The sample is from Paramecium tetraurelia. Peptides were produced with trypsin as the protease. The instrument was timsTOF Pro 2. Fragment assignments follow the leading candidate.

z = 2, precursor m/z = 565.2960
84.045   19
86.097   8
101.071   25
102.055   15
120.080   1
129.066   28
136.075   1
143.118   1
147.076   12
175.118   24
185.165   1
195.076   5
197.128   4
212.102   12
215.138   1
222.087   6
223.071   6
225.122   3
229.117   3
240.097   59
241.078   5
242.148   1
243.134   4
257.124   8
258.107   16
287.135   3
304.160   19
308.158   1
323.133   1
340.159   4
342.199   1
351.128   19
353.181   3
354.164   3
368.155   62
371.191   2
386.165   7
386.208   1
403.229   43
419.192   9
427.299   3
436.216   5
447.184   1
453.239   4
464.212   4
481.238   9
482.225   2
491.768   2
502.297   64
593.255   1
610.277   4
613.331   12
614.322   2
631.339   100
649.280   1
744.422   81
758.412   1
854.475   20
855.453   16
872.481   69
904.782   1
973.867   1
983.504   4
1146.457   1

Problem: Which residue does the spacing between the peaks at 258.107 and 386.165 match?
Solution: Gap 128.058: glutamine (Q), residue mass 128.059.

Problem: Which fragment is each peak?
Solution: 631.34 = y5; 744.42 = y6; 872.48 = y7; 502.30 = y4; 368.16 = b3-H2O; 240.10 = b2-H2O; 403.23 = y3; 101.07 = imm(Q); 175.12 = y1; 854.48 = y7-H2O; 84.05 = imm(E-H2O); 304.16 = y2; 855.45 = y7-NH3; 258.11 = b2; 102.06 = a1; 613.33 = y5-H2O; 481.24 = b4-H2O; 86.10 = imm(L/I); 257.12 = int. QQ; 386.17 = b3; 241.08 = b2-NH3; 610.28 = b5-H2O; 243.13 = int. LE; 983.50 = y8-NH3; 287.14 = y2-NH3; 229.12 = int. EV; 353.18 = int. QLE-H2O; 225.12 = int. LE-H2O; 371.19 = int. QLE; 491.77 = y8-H2O++; 482.23 = b4-NH3; 342.20 = int. LEV; 242.15 = int. QL; 215.14 = int. LE-CO

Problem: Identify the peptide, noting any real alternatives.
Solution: EQQLEVVER
Conf.: very high